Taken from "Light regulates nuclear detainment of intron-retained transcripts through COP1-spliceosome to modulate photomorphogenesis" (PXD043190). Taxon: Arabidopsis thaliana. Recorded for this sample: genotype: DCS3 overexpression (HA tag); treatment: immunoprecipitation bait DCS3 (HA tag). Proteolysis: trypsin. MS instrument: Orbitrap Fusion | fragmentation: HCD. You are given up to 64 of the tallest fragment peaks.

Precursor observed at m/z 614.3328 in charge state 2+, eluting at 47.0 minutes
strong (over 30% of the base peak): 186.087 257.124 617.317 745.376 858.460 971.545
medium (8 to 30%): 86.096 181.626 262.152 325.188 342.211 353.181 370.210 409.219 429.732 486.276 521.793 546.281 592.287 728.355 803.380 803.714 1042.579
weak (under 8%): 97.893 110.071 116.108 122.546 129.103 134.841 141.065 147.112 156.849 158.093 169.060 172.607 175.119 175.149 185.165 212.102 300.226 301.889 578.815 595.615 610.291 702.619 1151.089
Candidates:
* ANALLQAHFSR	very strong, 99%
PTMs: none
Chemical formula: C54H86N18O15
Calculated monoisotopic mass: 1226.6520 Da
Matched intensity: 74%
Bonds covered: 10 of 10
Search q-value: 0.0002
Order not fixed by the main ion series: none
Assigned peaks:
m/z 86.096: Imm-L/I
m/z 110.071: Imm-H
m/z 158.093: a2
m/z 169.060: b2-NH3
m/z 175.119: y1
m/z 186.087: b2
m/z 257.124: b3
m/z 262.152: y2
m/z 353.181: b4-NH3
m/z 370.210: b4
m/z 409.219: y3
m/z 429.732: y7(2+)
m/z 486.276: y8(2+)
m/z 521.793: y9(2+)
m/z 546.281: y4
m/z 578.815: y10(2+)
m/z 617.317: y5
m/z 728.355: y6-NH3
m/z 745.376: y6
m/z 858.460: y7
m/z 971.545: y8
m/z 1042.579: y9